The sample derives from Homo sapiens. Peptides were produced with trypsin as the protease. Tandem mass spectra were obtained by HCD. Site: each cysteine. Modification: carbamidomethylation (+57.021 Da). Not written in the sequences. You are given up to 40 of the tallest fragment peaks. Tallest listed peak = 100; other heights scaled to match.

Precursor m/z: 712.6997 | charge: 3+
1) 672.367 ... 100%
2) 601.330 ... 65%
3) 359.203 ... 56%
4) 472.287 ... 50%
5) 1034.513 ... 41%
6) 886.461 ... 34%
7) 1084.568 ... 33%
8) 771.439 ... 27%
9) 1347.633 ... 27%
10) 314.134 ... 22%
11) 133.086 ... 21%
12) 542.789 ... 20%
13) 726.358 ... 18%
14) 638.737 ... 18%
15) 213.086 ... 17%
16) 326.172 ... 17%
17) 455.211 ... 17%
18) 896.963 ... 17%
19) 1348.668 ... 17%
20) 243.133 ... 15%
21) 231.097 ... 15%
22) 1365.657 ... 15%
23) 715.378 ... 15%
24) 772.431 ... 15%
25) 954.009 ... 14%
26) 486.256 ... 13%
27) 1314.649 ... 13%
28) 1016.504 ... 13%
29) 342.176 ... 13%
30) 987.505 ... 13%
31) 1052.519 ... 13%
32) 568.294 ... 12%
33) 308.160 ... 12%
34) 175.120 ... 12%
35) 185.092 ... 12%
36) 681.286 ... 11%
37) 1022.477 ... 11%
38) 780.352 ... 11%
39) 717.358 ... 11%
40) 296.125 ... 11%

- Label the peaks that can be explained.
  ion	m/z
y1 +R	175.12
y3 +PS	359.20
y4 +L	472.29
y5 +Q[+0.9840]	601.33
y6 +A	672.37
y7 +V	771.44
y8 +D	886.46
y9 +T	987.51
y10 +P	1084.57
y10 2+	542.79
y12 +TE	1314.65
y13 2+ +H	726.36
y16 2+ +ELV	896.96
b2 +ET	231.10
b9	1052.52
b12 +PTD	1365.66
y3-NH3	342.18
y13-H2O 2+	717.36
b2-H2O	213.09
b3-H2O	326.17
b4-H2O	455.21
b5-H2O	568.29
b9-H2O	1034.51
b12-H2O	1347.63
internal PS	185.09
internal IE	243.13
internal PTD-H2O	296.13
internal PTD	314.13

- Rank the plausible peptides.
  - ETIELVHTEPTDVAQ[+0.9840]LPSR [0.99]